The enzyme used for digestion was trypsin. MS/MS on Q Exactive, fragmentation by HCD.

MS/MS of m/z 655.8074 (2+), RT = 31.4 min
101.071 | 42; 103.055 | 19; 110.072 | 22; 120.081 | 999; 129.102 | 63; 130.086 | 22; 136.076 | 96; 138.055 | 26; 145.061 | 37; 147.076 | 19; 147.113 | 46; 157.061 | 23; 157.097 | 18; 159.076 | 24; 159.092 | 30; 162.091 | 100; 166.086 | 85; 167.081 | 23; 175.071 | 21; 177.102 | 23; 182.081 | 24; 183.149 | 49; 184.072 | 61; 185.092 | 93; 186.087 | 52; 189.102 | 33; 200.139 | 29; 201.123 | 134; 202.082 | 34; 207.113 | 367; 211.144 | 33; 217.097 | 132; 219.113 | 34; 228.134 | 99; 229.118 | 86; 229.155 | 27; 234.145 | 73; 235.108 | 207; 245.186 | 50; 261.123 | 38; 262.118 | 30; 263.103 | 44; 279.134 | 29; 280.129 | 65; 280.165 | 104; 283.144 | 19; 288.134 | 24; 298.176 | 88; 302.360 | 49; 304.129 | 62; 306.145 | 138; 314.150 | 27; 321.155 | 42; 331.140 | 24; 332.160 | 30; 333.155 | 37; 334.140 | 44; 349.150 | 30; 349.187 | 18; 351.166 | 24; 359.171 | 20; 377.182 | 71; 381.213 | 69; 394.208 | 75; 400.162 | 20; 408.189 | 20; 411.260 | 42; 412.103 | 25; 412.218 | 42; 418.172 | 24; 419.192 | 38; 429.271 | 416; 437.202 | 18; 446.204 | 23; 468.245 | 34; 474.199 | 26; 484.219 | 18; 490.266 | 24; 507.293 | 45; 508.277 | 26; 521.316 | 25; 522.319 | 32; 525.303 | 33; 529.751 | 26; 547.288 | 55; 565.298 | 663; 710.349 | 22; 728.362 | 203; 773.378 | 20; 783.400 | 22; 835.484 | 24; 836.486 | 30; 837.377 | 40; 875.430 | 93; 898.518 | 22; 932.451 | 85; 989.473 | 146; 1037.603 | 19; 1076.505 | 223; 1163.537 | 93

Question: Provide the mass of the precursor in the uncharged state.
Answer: 1309.600 Da, from (m/z − 1.00728) × 2.

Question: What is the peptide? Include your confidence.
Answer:
  FSSGGFYPSFSK (confident, 99%)

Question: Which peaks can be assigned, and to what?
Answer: imm. F (120.081); y5 (565.298); a2 (207.113); y10 (1076.505); b2 (235.108); y6 (728.362); y9 (989.473); b2-H2O (217.097); imm. Y (136.076); y11 (1163.537); y7 (875.430); PS internal (185.092); y8 (932.451); y2 (234.145); y3 (381.213); y1-H2O (129.102); b3-H2O (304.129); SGG-H2O internal (184.072); y5-H2O (547.288); y1 (147.113); PSFS internal (419.192); YP internal (261.123); SG internal (145.061); SGG internal (202.082); y4 (468.245); GGF internal (262.118); SGGF internal (349.150); PSF internal (332.160); PSF-H2O internal (314.150); y10-H2O^2 (529.751); b5-H2O (418.172); SS-H2O internal (157.061); PS-H2O internal (167.081); y6-H2O (710.349); y1-NH3 (130.086); SS internal (175.071); FYP internal (408.189); SS-CO internal (147.076); PS-CO internal (157.097)

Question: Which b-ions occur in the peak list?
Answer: b2.

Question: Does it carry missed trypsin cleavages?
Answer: No, none.

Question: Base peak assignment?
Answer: Ion: imm. F. m/z: 120.081. Corresponds to the immonium ion of phenylalanine.